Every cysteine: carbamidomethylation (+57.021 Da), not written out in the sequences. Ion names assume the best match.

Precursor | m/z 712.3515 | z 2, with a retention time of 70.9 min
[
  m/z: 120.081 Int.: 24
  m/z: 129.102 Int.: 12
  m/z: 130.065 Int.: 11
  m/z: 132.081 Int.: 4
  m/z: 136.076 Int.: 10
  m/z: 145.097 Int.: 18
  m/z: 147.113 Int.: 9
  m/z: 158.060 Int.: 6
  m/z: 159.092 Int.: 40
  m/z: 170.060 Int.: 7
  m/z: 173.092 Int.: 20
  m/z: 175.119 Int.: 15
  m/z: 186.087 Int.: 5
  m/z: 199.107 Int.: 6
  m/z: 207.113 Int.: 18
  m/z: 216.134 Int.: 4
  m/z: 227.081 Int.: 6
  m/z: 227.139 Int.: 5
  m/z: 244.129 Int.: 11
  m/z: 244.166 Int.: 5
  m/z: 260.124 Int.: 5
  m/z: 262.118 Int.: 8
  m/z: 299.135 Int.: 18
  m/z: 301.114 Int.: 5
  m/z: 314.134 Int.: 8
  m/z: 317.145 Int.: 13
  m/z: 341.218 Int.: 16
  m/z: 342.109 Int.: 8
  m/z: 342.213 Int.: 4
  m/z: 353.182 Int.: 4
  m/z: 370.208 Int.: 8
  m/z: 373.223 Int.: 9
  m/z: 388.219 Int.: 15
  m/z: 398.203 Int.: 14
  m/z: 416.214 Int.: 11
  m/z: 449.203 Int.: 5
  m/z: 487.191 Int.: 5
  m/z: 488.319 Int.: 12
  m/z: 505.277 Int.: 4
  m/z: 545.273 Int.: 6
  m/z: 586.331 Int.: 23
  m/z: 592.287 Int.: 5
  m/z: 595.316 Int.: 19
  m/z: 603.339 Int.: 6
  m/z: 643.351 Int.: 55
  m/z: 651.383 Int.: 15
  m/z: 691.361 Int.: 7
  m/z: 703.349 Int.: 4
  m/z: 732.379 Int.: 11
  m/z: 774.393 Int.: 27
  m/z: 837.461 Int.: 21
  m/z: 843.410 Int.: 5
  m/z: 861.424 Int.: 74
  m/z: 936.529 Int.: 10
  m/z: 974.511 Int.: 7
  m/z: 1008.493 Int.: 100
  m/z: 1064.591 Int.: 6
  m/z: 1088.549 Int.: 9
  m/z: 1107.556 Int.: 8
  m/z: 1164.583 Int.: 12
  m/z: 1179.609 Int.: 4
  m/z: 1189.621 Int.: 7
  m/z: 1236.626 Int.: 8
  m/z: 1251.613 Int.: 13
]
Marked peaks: 175.119 y1; 603.339 y3; 732.379 y4; 861.424 y5; 974.511 y6; 1088.549 y7; 843.410 y5-H2O; 545.273 b5-H2O; 703.349 prec-H2O++; 120.081 F immonium; 159.092 W immonium
ID: STFNLEEWK[GG]R, probability 0.99
Formula: C63H94N18O20; Calculated monoisotopic mass: 1422.6892 Da; Precursor error: -0.5 ppm; Matched intensity: 23%; Cleavages seen: 6 of 9; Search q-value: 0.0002; Precursor neutral mass: 1422.688 Da; Residues whose order the peaks leave open: S1-F3, W8-K9

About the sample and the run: Organism of origin: Phaffia rhodozyma. Conditions of this sample: strain: CBS 6938; genotype: wild type; material: cells; time: 12 h culture; extract: K-ε-GG ubiquitin remnant peptide enrichment. Proteolysis was carried out with trypsin. Instrument: Q Exactive HF-X; fragmentation: HCD.